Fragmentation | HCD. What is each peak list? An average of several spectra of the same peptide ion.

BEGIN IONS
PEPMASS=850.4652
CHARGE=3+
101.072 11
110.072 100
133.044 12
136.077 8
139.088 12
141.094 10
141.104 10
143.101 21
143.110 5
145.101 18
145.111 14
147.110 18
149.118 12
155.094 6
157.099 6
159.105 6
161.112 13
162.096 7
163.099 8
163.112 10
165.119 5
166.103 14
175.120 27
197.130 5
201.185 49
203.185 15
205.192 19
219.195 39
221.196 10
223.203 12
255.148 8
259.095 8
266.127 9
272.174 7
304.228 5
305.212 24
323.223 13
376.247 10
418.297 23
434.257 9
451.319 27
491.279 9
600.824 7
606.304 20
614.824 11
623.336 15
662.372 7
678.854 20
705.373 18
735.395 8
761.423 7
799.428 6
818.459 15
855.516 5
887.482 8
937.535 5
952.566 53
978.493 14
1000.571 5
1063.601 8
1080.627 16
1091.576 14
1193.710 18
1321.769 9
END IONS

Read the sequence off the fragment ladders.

The neutral mass calculated from the precursor m/z 850.4652 and charge 3+ is 2548.374 Da.

With water plus a proton (19.018) as the starting point, the y ladder from the C-terminus reads:
y1 175.120: +156.102 = R
y2 272.174: +97.054 = P
y 855.516: +583.342 = a gap, not read here
y 952.566: +97.050 = P
y 1080.627: +128.061 = Q
y 1193.710: +113.083 = L/I
y 1321.769: +128.059 = Q
What remains between the final y ion and the whole peptide (MH+)? 1227.61 = a gap, not read here

b-ion series, N-terminus onward, starting at 1.007 (a proton):
b1 376.247: +375.240 = A with the terminal +304.21
b2 491.279: +115.032 = D
b3 606.304: +115.025 = D
b4 705.373: +99.069 = V
b5 818.459: +113.086 = L/I
b 978.493: +160.034 = perhaps C + G (order unknown)
b 1091.576: +113.083 = L/I

Joining the ladders at b 1091.576 and y 1321.769: 137.04 = H

So far the sequence reads (+304.21)-ADDVL[160.034 Da]LHQLQP[583.342 Da]PR, with masses in place of the unread parts. Any L could be I.

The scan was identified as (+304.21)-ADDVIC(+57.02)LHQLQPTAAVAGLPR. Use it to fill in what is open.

- C(+57.02): calculated 160.031, observed 160.034
- TAAVAGL: calculated 583.333, observed 583.342
Calculated mass 2548.374 Da; observed 2548.374 Da.

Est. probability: 99%
Matched peaks:
101.072 → imm Q
110.072 → imm H
133.044 → imm C(cam)
175.120 → y1
255.148 → y2-NH3
266.127 → int HQ
272.174 → y2
305.212 → whole tag
376.247 → b1
491.279 → b2
606.304 → b3
614.824 → b8 2+
678.854 → b9 2+
705.373 → b4
735.395 → b10 2+
799.428 → b11 2+
818.459 → b5
855.516 → y9
952.566 → y10
978.493 → b6
1063.601 → y11-NH3
1080.627 → y11
1091.576 → b7
1193.710 → y12
1321.769 → y13